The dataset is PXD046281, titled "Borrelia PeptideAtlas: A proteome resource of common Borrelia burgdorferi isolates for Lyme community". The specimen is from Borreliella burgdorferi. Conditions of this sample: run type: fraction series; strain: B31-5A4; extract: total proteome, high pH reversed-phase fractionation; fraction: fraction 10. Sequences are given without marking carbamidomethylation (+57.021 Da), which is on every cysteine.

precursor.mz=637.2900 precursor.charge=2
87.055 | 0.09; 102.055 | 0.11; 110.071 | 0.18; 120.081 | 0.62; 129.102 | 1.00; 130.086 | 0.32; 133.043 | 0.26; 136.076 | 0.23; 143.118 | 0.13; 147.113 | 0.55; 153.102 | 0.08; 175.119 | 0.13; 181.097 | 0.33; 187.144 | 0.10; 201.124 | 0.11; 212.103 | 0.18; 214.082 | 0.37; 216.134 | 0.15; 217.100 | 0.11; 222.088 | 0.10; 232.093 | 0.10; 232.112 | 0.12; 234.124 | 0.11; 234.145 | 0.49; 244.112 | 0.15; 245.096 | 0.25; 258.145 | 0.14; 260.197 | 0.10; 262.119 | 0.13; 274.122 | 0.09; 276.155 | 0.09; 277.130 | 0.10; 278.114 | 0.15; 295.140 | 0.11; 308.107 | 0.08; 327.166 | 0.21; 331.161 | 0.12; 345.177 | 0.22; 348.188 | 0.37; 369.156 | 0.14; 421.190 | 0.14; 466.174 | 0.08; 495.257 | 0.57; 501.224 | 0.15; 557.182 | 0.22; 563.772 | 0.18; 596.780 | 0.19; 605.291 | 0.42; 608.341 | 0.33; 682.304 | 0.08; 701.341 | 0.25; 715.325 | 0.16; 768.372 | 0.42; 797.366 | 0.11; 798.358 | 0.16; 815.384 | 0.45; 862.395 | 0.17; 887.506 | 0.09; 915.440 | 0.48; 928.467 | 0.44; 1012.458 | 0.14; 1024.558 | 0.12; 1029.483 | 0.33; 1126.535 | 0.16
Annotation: imm N = 87.055, imm F = 120.081, y1-H2O = 129.102, y1-NH3 = 130.086, imm C(cam) = 133.043, y1 = 147.113, b2-CH4SO = 181.097, y2-H2O = 216.134, a2 = 217.100, y2 = 234.145, b2 = 245.096, b3-CH4SO = 295.140, y3-NH3 = 331.161, y3 = 348.188, internal-FCL = 421.190, y4 = 495.257, y9²⁺ = 563.772, precursor-CH4SO²⁺ = 605.291, y5 = 608.341, b6-CH4SO = 715.325, y6 = 768.372, b7-CH4SO = 862.395, y7 = 915.440, y8-NH3 = 1012.458, y8 = 1029.483, y9 = 1126.535
Potential peptides:
1. M[+15.9949]PNFCLFNSK [high, 99%]
Modifications: oxidation on M1
Molecular formula: C56H84N14O16S2
Precursor error: +1.8 ppm
Matched intensity: 58%
Backbone bonds with an ion: 9 of 9
Observed mass: 1272.565 Da
Residues whose order the peaks leave open: none